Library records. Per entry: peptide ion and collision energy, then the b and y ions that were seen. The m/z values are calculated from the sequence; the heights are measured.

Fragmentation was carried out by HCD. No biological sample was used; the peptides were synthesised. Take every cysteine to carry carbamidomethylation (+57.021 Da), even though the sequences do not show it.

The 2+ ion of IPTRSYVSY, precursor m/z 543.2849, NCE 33
182.081 85 y1
211.144 3 b2
269.113 90 y2
359.698 5 b6++
368.182 2 y3
387.693 2 y6++
409.232 2 b7++
468.293 3 b4
486.743 24 y8++
555.325 3 b5
718.388 36 b6
774.378 7 y6
817.457 65 b7
875.426 31 y7
904.489 23 b8
972.479 100 y8

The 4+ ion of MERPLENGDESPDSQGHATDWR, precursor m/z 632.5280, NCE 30
175.119 6 y1
261.090 6 b2
361.198 83 y2
378.689 6 b6++
417.191 17 b3
423.858 31 y11+++
435.711 8 b7++
452.869 5 y12+++
464.221 7 b8++
476.225 3 y3
521.735 12 b9++
529.244 12 y9++
577.273 10 y4
586.256 6 b10++
586.758 17 y10++
627.328 22 b5
635.284 100 y11++
648.310 14 y5
678.800 39 y12++
743.321 14 y13++
756.371 37 b6
785.369 2 y6
799.355 9 y21+++
800.835 5 y14++
829.346 9 y15++
842.390 15 y7
870.414 8 b7
886.367 2 y16++
927.435 7 b8
970.449 5 y8
1042.462 11 b9
1057.481 5 y9
1171.505 7 b10
1172.508 3 y10
1258.537 2 b11
1269.561 2 y11

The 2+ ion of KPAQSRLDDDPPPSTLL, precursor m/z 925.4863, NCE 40
132.102 19 y1
226.155 16 b2
245.186 15 y2
506.265 12 b9++
530.318 10 y5
563.778 24 b10++
612.304 41 b11++
627.371 73 y6
660.831 27 b12++
724.424 23 y7
861.439 11 y16++
896.495 11 b8
1011.522 58 b9
1126.549 100 b10

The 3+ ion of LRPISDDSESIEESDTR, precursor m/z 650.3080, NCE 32
175.119 22 y1
270.192 15 b2
276.167 52 y2
478.226 32 y4
480.329 9 b4
550.765 7 b10++
567.361 8 b5
607.268 47 y5
682.388 11 b6
736.311 100 y6
797.415 25 b7
849.395 21 y7
884.447 28 b8
936.427 28 y8
1013.490 20 b9
1100.522 26 b10

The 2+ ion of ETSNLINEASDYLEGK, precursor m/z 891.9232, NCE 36
147.113 12 y1
204.134 82 y2
231.098 30 b2
318.130 4 b3
333.177 57 y3
432.173 24 b4
446.261 74 y4
545.257 58 b5
609.324 69 y5
724.351 29 y6
811.383 45 y7
882.420 57 y8
1011.463 36 y9
1125.506 100 y10
1238.590 47 y11
1351.674 12 y12